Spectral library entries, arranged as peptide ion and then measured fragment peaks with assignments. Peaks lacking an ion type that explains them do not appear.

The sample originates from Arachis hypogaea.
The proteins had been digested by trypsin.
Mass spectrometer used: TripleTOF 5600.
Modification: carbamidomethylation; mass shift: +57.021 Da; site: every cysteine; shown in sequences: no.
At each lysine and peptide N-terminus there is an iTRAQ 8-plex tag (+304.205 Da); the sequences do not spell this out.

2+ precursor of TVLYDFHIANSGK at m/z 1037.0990
305.211   37 = tag ion
406.262   58 = b1
451.310   36 = y1
505.338   59 = b2
513.245   12 = int(DFHI)
590.411   12 = a3
595.362   28 = y3
618.419   47 = b3
692.388   14 = y4-NH3
709.402   39 = y4
893.530   44 = y6
896.500   100 = b5
1028.067   72 = prec-H2O 2+
1043.570   64 = b6
1152.637   26 = a7
1177.686   22 = y8
1180.632   50 = b7
1292.665   85 = y9
1364.745   36 = b9
1478.811   11 = b10
Probability correct: 0.99

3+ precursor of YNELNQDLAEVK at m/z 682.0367
136.078   87 = Y immonium
451.311   94 = y1
468.270   93 = b1
550.391   47 = y2
582.330   47 = b2
661.426   49 = y3-H2O
679.421   52 = y3
693.350   26 = b3-H2O
711.375   96 = b3
750.451   72 = y4
824.437   100 = b4
938.482   54 = b5
1066.541   20 = b6
1106.629   22 = y7
Probability correct: 0.99

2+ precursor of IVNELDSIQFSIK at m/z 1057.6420
305.211   6 = tag ion
390.295   3 = a1
418.298   8 = b1
451.312   13 = y1
517.364   7 = b2
564.397   5 = y2
651.419   3 = y3
760.444   3 = b4
926.544   3 = y5
988.566   9 = b6
1049.096   3 = prec-NH3 2+
1075.590   3 = b7
1126.664   3 = y7
1170.667   2 = b8-H2O
1171.627   2 = b8-NH3
1241.680   3 = y8
1299.691   2 = b9-NH3
1316.748   4 = b9
1463.769   4 = b10
2114.212   100 = prec
Probability correct: 0.99

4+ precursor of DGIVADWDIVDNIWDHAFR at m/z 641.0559
110.072   11 = H immonium
159.092   56 = W immonium
175.118   11 = y1
209.104   6 = int(HA)
230.078   6 = int(DN)
253.093   6 = int(DH)
286.140   9 = int(VAD)
302.113   26 = int(DW)
322.190   6 = y2
324.132   6 = int(DHA)
420.240   39 = b1
442.231   5 = int(IVDN)
449.260   7 = a2
472.221   4 = int(VADW)
477.258   100 = b2
488.180   14 = int(ADWD)
513.259   8 = y4-NH3
562.356   29 = a3
590.350   68 = b3
628.292   8 = y5-NH3
645.319   21 = y5
689.417   34 = b4
814.378   8 = y6-NH3
831.393   47 = y6
875.471   9 = b6
936.943   5 = y15 2+
944.461   16 = y7
1041.501   6 = y8-NH3
1058.512   16 = y8
1156.497   5 = y9-NH3
1173.531   17 = y9
1176.582   6 = b8
1272.625   7 = y10
1368.664   4 = y11-NH3
1385.705   4 = y11
1669.773   5 = y13-NH3
Probability correct: 0.99

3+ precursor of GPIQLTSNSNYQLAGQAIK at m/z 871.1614
136.074   38 = Y immonium
328.164   13 = int(AGQA)
362.230   45 = b1
451.318   100 = y1
544.372   19 = a3
564.401   23 = y2
572.368   53 = b3
700.435   30 = b4
763.494   14 = y4
813.527   25 = b5
820.515   36 = y5
891.558   30 = y6
897.550   9 = b6-NH3
914.548   25 = b6
1001.605   14 = b7
1115.644   31 = b8
1298.699   17 = b10-H2O
1316.731   19 = b10
1479.767   17 = b11
Probability correct: 0.99